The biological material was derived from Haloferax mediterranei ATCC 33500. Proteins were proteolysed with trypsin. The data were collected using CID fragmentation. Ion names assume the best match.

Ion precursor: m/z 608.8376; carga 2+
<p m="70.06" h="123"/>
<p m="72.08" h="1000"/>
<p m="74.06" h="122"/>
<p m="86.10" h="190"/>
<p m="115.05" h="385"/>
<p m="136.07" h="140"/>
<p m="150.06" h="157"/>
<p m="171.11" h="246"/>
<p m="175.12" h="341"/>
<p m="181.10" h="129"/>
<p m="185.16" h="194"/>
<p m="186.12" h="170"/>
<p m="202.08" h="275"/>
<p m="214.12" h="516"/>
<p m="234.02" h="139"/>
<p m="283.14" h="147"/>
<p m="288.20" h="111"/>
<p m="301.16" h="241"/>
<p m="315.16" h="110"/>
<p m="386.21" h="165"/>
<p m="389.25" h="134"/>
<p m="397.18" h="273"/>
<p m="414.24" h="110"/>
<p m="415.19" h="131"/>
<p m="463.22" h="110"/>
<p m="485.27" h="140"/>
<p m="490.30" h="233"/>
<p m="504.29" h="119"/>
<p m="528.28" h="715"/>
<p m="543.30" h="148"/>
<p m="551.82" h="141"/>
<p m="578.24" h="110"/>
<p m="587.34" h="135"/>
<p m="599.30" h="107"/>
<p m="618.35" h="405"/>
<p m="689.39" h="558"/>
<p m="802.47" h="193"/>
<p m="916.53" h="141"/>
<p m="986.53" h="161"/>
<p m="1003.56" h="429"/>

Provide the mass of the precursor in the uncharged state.
1215.661 Da, where the mass equals 2 times (m/z − 1.00728).

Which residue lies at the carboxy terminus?
R = arginine.

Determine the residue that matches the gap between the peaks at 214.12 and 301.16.
Peak-to-peak difference 87.04; matches serine (S), residue mass 87.03.

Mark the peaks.
175.12  y1
288.20  y2
389.25  y3
490.30  y4
618.35  y5
689.39  y6
802.47  y7
916.53  y8
1003.56  y9
551.82  y10++
115.05  b1
214.12  b2
301.16  b3
415.19  b4
528.28  b5
599.30  b6
986.53  y9-NH3
543.30  y10-NH3++
283.14  b3-H2O
397.18  b4-H2O
186.12  a2
315.16  int. SNL
72.08  imm(V)
74.06  imm(T)
86.10  imm(L/I)

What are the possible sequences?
{"[Carbamyl]-AVSNLAQTTLR": 0.90}